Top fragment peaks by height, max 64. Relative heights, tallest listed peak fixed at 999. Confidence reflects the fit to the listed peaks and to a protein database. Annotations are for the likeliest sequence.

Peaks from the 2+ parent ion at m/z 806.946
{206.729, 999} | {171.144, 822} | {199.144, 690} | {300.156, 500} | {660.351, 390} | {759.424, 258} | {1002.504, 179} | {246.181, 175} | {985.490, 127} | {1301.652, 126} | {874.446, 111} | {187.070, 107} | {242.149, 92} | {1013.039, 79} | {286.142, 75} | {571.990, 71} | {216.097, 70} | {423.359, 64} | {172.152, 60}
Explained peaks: 246.181 is y2 | 660.351 is y6 | 759.424 is y7 | 874.446 is y8 | 1002.504 is y9 | 1301.652 is y12 | 199.144 is b2 | 985.490 is y9-NH3 | 187.070 is internal GE | 242.149 is internal LQ | 300.156 is internal LGE
Possible peptides:
1. VVLGELQDVGEDIVK, 0.99
PTMs: none
Theoretical neutral mass: 1611.8720 Da
Backbone bonds with an ion: 7 of 14
From protein: Hydrogenase maturation factor HypA (hypA, Q8U357)
Location: 31-45
Taxon: Pyrococcus furiosus
Observed mass: 1611.877 Da

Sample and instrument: The sample was taken from Pyrococcus furiosus. The protease used was trypsin. Run on Q Exactive HF.